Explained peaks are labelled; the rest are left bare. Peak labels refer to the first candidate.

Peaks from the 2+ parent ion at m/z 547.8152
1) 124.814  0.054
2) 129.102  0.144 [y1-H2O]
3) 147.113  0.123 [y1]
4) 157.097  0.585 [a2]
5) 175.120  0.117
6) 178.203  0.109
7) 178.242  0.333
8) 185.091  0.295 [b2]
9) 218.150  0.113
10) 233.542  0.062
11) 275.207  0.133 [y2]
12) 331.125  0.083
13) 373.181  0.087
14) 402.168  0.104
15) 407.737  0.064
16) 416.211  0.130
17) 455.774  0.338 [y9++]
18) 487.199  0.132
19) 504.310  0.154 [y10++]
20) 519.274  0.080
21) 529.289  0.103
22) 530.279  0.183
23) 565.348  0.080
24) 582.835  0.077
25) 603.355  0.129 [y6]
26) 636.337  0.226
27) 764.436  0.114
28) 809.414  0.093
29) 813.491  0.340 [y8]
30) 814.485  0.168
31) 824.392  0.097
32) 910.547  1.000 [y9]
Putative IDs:
1. SPPPIAAADKK	0.98
Mods: none
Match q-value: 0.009
Precursor neutral mass: 1093.616 Da

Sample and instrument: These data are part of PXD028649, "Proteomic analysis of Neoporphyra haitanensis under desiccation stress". Source organism: Pyropia haitanensis. Sample conditions: material: thalli; treatment: desiccation to 5% relative water content. The peptides come from proteins digested with trypsin. Spectra were recorded on Orbitrap Fusion Lumos using HCD fragmentation.